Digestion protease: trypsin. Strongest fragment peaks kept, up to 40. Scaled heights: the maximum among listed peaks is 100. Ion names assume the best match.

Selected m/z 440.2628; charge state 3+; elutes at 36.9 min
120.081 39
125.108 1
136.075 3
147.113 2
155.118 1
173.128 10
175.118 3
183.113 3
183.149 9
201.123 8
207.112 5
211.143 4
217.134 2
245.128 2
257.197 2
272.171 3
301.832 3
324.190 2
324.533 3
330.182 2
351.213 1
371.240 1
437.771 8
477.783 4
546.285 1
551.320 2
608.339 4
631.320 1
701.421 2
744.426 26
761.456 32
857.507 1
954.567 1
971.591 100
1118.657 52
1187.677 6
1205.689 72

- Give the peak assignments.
  imm(F) = 120.081 | a2 = 173.128 | y1 = 175.118 | b2-H2O = 183.113 | int PL-CO = 183.149 | b2 = 201.123 | int PL = 211.143 | int FP-CO = 217.134 | int FP = 245.128 | y2 = 272.171 | y5-NH3^2 = 324.190 | y8^3 = 324.533 | b3-H2O = 330.182 | y3 = 371.240 | y7^2 = 437.771 | y8-NH3^2 = 477.783 | y9-NH3^2 = 551.320 | y6-NH3 = 744.426 | y6 = 761.456 | y7-NH3 = 857.507 | y8-NH3 = 954.567 | y8 = 971.591 | y9 = 1118.657 | y10-H2O = 1187.677 | y10 = 1205.689

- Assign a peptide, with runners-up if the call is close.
  LSFPLPHRVPR
How sure: 0.99